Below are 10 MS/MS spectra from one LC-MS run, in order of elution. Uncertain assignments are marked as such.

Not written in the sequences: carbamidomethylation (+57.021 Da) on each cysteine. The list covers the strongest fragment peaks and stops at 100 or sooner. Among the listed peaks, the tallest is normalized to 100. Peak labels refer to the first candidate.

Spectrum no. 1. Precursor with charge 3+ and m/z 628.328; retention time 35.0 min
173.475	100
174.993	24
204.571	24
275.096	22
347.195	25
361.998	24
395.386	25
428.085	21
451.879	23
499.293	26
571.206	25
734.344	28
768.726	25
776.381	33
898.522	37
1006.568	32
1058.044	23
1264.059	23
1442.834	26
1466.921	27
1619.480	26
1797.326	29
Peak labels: no assignments
ID: no reliable match
Neutral mass: 1881.962 Da

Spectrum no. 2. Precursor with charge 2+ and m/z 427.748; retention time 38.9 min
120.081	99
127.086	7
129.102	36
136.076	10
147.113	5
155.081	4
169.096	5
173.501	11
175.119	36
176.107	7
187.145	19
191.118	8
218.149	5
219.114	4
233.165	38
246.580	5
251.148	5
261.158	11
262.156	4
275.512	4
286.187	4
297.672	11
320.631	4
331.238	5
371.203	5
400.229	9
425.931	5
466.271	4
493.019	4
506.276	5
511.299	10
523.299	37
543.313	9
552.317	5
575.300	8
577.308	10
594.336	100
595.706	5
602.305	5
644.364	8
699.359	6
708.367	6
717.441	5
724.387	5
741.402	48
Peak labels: no assignments
ID: not identified
Neutral mass: 853.481 Da

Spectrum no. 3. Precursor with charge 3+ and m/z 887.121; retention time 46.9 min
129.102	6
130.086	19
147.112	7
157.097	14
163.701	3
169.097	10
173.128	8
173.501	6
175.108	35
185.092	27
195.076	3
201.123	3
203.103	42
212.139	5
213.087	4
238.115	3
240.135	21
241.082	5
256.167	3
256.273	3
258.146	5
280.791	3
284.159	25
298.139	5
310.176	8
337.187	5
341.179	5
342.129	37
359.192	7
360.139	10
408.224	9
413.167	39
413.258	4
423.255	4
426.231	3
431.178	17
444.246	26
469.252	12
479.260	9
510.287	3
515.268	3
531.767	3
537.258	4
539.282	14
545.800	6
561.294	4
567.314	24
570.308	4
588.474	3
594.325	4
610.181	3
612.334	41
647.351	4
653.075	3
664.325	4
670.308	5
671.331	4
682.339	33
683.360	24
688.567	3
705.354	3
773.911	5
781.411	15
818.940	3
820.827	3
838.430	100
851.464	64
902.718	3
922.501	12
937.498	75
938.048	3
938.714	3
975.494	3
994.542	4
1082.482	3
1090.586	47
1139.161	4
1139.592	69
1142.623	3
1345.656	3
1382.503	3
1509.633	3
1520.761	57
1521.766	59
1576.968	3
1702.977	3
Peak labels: no assignments
ID: unassigned
Neutral mass: 2658.341 Da

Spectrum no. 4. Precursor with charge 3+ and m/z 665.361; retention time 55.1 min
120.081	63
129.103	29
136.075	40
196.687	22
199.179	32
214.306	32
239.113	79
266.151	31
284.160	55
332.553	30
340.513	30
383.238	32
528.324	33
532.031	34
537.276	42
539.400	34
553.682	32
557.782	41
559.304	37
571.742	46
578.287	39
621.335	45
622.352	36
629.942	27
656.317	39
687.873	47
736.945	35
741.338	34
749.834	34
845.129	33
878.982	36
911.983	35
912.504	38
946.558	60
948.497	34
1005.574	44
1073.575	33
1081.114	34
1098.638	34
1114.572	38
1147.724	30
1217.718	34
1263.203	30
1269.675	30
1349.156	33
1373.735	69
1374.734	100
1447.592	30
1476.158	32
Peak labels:
528.324	y4
946.558	y8
1373.735	y12
239.113	b2
621.335	b6
129.103	y1-H2O
120.081	imm F
1374.734	y12 M+1
ID: THPSVVPGCIAFSLPQRK, probability 60% or something unlisted, probability 40%
Neutral mass: 1993.061 Da

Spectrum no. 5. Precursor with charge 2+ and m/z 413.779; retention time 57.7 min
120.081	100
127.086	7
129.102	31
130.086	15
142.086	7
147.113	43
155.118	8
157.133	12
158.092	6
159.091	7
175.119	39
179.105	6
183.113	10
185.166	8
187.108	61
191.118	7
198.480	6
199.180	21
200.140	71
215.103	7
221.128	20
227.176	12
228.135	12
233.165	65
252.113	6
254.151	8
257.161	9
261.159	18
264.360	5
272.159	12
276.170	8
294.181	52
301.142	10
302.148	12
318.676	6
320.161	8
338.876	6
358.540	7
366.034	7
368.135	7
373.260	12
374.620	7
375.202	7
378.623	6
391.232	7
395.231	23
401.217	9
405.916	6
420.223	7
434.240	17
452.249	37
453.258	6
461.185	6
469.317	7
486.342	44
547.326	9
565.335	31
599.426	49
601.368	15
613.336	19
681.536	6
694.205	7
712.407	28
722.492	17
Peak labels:
175.119	y1
373.260	y3
486.342	y4
599.426	y5
228.135	b2
158.092	y1-NH3
257.161	y2-NH3
469.317	y4-NH3
200.140	a2
ID: NLILVVR, probability 55% or something unlisted, probability 45%
Neutral mass: 825.543 Da
Another precursor seems to contribute: IFIGTFK [z=2] - y1 147.113, b2 261.159, y2 294.181, y3 395.231, y4 452.249, y5 565.335, y6 712.407

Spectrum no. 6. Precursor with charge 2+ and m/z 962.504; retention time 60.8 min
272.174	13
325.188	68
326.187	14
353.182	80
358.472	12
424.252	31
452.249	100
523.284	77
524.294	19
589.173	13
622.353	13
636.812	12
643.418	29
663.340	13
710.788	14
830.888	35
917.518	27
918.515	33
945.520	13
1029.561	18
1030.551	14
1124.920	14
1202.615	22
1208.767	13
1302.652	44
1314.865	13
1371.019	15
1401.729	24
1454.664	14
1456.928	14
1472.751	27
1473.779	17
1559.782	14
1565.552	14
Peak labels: no assignments
ID: unidentified
Neutral mass: 1922.993 Da

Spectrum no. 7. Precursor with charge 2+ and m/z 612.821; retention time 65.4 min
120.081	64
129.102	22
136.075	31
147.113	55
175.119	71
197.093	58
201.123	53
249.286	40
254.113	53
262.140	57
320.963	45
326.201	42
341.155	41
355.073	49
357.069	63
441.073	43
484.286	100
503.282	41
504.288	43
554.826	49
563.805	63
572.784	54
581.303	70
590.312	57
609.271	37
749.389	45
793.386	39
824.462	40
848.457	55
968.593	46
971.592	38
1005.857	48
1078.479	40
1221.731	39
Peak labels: no assignments
ID: not identified
Neutral mass: 1223.627 Da

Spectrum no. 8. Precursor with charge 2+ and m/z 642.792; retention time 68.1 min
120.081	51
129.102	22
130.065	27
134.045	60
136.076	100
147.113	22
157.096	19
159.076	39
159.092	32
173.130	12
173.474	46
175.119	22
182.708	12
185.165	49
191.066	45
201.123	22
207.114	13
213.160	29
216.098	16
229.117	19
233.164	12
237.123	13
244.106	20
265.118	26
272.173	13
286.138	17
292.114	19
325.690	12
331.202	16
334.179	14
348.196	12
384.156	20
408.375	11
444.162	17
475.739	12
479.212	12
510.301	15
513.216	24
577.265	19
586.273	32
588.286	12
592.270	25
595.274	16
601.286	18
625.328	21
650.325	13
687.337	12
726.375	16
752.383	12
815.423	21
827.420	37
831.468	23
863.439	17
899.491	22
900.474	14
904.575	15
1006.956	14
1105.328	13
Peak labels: no assignments
ID: no reliable match
Neutral mass: 1283.569 Da

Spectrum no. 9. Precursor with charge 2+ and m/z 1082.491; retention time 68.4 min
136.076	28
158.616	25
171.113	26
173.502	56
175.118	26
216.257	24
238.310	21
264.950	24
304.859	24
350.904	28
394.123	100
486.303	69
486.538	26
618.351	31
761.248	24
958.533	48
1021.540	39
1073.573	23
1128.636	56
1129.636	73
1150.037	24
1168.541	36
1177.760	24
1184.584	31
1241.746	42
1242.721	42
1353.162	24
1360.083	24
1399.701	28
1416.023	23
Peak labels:
618.351	y6
1021.540	y9
1184.584	y10
1399.701	y12
394.123	b3
136.076	imm Y
ID: YDDIEETNYFQQASELAK, probability 85% or something unlisted, probability 15%
Monoisotopic mass: 2162.9644 Da
Matched intensity: 24%
Cleavages seen: 5 of 17
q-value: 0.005
Neutral mass: 2162.967 Da
Order taken from the database: Y1-D3, I4-E6, T7-N8, F10-Q12, A13-K18

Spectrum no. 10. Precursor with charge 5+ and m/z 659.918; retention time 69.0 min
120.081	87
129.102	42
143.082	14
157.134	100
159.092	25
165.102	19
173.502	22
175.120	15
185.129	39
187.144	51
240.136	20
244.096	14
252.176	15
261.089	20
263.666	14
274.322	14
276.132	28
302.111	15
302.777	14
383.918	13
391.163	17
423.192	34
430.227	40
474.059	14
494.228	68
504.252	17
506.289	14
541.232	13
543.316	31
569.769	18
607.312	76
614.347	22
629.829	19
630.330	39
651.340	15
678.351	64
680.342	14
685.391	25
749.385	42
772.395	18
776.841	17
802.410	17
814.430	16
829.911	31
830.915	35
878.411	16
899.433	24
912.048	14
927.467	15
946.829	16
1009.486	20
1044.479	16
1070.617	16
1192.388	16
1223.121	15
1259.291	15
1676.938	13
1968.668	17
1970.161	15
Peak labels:
423.192	y3
494.228	y4
607.312	y5
678.351	y6
749.385	y7
185.129	b2
802.410	b7
129.102	y1-H2O
430.227	y4-CH4SO
543.316	y5-CH4SO
614.347	y6-CH4SO
685.391	y7-CH4SO
814.430	y8-CH4SO
157.134	a2
391.163	internal FQD
120.081	imm F
159.092	imm W
ID: ALFQDVQKPSQDEWGKTQEAMEAALAM[Oxidation]EK, probability 90%
Monoisotopic mass: 3294.5537 Da
Matched intensity: 49%
Cleavages seen: 7 of 28
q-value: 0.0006
Neutral mass: 3294.554 Da
Order taken from the database: A1-L2, F3-Q7, K8-E22, M27-K29

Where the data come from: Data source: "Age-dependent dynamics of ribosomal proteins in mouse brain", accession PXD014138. Organism: Mus musculus. The study examines how ribosomal protein composition changes with age in mouse brain tissues (cerebellum, hippocampus, cortex) compared with liver. Monosomes and polysomes were isolated at juvenile, young adult and mature adult ages and their proteins quantified by LC-MS/MS. Only one run is present, which appears to be a spectral library acquisition. Sample conditions: strain: CD-1 IGS. Digested with trypsin. The instrument used was Orbitrap Fusion.